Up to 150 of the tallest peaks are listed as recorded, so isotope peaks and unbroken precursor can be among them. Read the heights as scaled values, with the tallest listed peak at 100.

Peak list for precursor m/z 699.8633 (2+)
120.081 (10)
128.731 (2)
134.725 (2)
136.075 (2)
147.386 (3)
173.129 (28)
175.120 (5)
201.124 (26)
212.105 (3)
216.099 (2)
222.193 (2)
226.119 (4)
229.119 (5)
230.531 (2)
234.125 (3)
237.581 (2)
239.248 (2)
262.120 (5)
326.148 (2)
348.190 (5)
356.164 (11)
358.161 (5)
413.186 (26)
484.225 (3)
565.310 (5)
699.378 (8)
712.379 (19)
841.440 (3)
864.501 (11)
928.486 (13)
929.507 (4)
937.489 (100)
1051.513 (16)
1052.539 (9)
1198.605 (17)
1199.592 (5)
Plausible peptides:
  TVFNPQFGSVFR (99%)
Modifications: none | Molecular formula: C66H95N17O17 | Error: +2.0 ppm | Matched intensity: 62% | Bonds covered: 6 of 11 | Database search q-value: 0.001 | Measured neutral mass: 1397.712 Da
Explained peaks: y1 = 175.120, y5 = 565.310, y6 = 712.379, y8 = 937.489, y10 = 1198.605, b2 = 201.124, b3 = 348.190, a2 = 173.129, internal NP = 212.105, internal PQ = 226.119, internal FN-28 = 234.125, internal FN = 262.120, imm. F = 120.081

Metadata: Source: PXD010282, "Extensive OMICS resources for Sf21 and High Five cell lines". The study covers Spodoptera frugiperda and Trichoplusia ni. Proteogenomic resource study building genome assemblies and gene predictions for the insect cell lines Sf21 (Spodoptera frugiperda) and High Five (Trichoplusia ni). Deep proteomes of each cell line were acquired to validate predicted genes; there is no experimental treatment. Sample details: strain: High Five; material: cells; extract: tryptic peptides, high pH reversed-phase prefractionated; method: MaxQuant Andromeda peak list, HCD FTMS. The protein sample was treated with trypsin for digestion. Peaks come from MaxQuant's processed lists, in which most multiply charged fragments are given as 1+.